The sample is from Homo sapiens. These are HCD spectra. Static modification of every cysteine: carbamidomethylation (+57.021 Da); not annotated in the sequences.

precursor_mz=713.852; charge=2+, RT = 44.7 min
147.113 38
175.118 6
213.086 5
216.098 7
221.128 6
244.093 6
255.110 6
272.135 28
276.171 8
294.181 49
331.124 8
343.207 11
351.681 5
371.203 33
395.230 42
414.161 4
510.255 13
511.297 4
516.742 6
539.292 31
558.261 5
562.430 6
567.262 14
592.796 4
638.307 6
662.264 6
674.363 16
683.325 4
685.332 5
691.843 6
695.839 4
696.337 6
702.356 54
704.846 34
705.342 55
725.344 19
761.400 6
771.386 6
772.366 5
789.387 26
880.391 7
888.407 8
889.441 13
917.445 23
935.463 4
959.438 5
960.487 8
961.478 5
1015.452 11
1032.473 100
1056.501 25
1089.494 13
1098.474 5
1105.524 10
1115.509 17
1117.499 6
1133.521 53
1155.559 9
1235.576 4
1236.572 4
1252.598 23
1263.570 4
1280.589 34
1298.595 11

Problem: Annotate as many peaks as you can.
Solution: 147.113 (y1 +K); 294.181 (y2 +F); 395.230 (y3 +T); 510.255 (y4 +D); 638.307 (y5 +Q); 725.344 (y6 +S); 888.407 (y7 +Y); 959.438 (y8 +A); 1056.501 (y9 +P); 1155.559 (y10 +V); 272.135 (b2 +RD); 371.203 (b3 +V); 539.292 (b5 +PA); 702.356 (b6 +Y); 351.681 (b6 2+); 789.387 (b7 +S); 917.445 (b8 +Q); 1032.473 (b9 +D); 516.742 (b9 2+); 1133.521 (b10 +T); 567.262 (b10 2+); 1280.589 (b11 +F); 276.171 (y2-H2O); 255.110 (b2-NH3); 685.332 (b6-NH3); 772.366 (b7-NH3); 1015.452 (b9-NH3); 1115.509 (b10-H2O); 558.261 (b10-H2O 2+); 1263.570 (b11-NH3); 343.207 (a3); 511.297 (a5); 674.363 (a6); 1105.524 (a10); 1252.598 (a11); 704.846 (precursor-H2O 2+); 705.342 (precursor-NH3 2+); 216.098 (internal-SQ); 244.093 (internal-QD); 331.124 (internal-SQD)

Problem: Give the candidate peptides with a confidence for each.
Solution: RDVPAYSQDTFK
How sure: very high, 99%

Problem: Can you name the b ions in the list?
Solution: b2, b3, b5, b6, b7, b8, b9, b10 and b11.

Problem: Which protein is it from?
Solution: Dolichyl-diphosphooligosaccharide--protein glycosyltransferase subunit 1 (RPN1, P04843), residues 204 to 215.